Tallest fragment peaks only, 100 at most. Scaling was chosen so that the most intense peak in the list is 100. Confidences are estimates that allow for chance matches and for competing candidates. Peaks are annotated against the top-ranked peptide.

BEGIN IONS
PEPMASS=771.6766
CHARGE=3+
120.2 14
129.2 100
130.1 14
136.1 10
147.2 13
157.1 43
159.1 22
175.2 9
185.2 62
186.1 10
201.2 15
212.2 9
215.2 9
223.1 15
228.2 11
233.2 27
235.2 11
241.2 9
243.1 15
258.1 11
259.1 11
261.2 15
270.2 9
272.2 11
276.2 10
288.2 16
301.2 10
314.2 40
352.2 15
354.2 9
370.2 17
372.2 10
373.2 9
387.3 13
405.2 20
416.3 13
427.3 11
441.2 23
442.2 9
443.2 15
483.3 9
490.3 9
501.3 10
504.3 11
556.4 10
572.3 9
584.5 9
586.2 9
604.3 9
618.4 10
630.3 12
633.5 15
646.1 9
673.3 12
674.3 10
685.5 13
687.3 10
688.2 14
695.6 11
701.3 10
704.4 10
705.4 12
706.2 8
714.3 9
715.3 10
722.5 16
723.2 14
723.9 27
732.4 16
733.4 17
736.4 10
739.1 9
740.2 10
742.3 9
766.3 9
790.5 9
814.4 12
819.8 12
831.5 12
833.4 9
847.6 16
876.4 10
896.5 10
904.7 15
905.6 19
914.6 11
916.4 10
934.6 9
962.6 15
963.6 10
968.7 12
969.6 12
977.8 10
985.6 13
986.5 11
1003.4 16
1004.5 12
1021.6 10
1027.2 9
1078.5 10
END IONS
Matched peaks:
- 147.2: y1
- 276.2: y2
- 314.2: y5 2+
- 633.5: y12 2+
- 819.8: y18 2+
- 1027.2: y23 2+
- 261.2: b2
- 733.4: b8
- 790.5: b9
- 847.6: b10
- 129.2: y1-H2O
- 120.2: imm(F)
Call: LFEDGGGGGGGSGGGGRPTLSS[Phospho]PEK
Certainty: 75%
Other candidates: LFEDGGGGGGGSGGGGRPTLS[Phospho]SPEK (20%)
The site of the modification is ambiguous.
Protein match: SLIT and NTRK-like protein 3 (SLITRK3, O94933)
Location: 708-732
Taxon: Homo sapiens
Neutral mass: 2312.008 Da

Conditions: Sample origin: Homo sapiens. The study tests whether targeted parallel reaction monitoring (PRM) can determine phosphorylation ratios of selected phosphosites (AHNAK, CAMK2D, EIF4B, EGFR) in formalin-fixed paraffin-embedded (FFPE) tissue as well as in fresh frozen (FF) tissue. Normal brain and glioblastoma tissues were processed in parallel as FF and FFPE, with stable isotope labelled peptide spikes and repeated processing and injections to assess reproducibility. Sample conditions: material: fresh frozen brain tissue; clinical group: normal brain. Spectra were acquired on Orbitrap Fusion Lumos. Expect fragment mass errors of up to 0.5 m/z.